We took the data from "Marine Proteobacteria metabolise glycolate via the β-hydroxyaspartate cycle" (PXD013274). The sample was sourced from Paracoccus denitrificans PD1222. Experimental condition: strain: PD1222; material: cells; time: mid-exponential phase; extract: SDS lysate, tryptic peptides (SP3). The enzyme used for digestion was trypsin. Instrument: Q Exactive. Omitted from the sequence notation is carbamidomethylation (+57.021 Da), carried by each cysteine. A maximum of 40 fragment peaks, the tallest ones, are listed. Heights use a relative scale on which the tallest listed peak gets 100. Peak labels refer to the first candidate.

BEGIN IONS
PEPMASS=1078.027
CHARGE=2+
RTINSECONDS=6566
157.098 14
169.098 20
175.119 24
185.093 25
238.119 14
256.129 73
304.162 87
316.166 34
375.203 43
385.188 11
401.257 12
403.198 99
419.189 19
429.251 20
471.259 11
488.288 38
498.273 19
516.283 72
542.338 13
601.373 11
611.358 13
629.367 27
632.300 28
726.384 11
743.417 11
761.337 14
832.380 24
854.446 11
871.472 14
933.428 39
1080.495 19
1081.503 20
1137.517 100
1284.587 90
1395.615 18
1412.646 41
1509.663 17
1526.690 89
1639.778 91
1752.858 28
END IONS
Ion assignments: 1137.517: y10; 403.198: b4; 1639.778: y14; 1284.587: y11; 1526.690: y13; 304.162: y2; 256.129: b3; 516.283: b5; 375.203: a4; 1412.646: y12; 933.428: y8; 488.288: a5; 316.166: int(PAF); 632.300: y5; 1752.858: y15; 629.367: b6; 185.093: b2; 175.119: y1; 832.380: y7; 429.251: int(PAFI); 1081.503: y9 iso1; 169.098: int(PA); 1080.495: y9; 498.273: b5-H2O; 419.189: y3; 1395.615: y12-NH3; 1509.663: y13-NH3; 157.098: a2; 238.119: b3-H2O; 871.472: b8; 761.337: y6; 542.338: int(PAFIL); 611.358: b6-H2O; 854.446: b8-NH3; 743.417: b7; 385.188: b4-H2O; 726.384: b7-NH3; 601.373: a6
Candidate: SPAFILNQFGFTAENVDER (high)
Mods: none; Theoretical neutral mass: 2154.0382 Da; Bonds covered: 16 of 18; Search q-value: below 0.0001; Source protein: Extracellular solute-binding protein, family 5 (Pden_1248, A1B1F9); Location: 134-152; Organism: Paracoccus denitrificans; Residues the ladder does not order: S1-P2, N15-V16